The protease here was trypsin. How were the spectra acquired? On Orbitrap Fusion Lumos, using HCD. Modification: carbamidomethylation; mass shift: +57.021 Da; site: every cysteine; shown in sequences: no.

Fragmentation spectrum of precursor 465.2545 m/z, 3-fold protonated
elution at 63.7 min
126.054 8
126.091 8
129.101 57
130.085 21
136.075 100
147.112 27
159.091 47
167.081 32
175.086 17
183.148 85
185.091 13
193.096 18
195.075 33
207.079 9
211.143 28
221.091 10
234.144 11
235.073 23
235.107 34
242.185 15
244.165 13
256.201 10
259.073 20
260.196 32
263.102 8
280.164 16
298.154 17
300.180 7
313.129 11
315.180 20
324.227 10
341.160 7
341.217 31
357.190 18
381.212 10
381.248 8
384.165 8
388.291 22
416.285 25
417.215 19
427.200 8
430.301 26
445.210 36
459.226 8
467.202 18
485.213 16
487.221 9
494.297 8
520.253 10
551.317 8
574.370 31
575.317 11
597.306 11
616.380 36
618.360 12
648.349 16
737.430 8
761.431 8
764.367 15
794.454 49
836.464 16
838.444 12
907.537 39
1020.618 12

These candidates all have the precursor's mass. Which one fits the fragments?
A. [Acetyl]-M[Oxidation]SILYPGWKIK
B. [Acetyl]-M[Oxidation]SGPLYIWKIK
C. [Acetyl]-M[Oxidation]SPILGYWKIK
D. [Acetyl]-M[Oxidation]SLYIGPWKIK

Pick C, [Acetyl]-M[Oxidation]SPILGYWKIK. Ion types: b and y; matched: 4 for A, 4 for B, 9 for C and 4 for D.

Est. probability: 99%
Ion assignments:
mz,ion
129.101,y1-18
130.085,y1-17
136.075,Y immonium
147.112,y1
159.091,W immonium
242.185,y2-18
259.073,b2-18
260.196,y2
324.227,internal PIL
381.248,internal PILG
388.291,y3
459.226,a4
487.221,b4
520.253,internal LGYW
574.370,y4
737.430,y5
794.454,y6
907.537,y7
1020.618,y8